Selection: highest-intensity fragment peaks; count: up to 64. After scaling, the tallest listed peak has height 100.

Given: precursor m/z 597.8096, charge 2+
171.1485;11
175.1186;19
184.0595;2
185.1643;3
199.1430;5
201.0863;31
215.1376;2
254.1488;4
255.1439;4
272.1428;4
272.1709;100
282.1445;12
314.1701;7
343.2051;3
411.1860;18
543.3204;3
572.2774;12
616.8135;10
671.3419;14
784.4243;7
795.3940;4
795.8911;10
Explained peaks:
y1	175.1186
int AE	201.0863
a3	254.1488
y2-NH3	255.1439
y2	272.1709
b3	282.1445
int AEL	314.1701
b4	411.1860
y5	572.2774
y6	671.3419
y7	784.4243
Potential peptides:
1. (-17.03)-QVAELVNADPR (firm)
Modifications: cyclisation to pyroglutamate on the N-terminus
Elemental formula: C51H83N15O18
Measured neutral mass: 1193.605 Da

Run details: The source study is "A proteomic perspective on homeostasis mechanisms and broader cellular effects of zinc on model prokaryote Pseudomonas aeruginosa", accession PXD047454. This sample is of Pseudomonas aeruginosa PAO1 origin. Sample conditions: material: cells; medium: M9 minimal medium; time: 16 h (mid-log phase). Cleaved with trypsin. Instrument used: Q Exactive.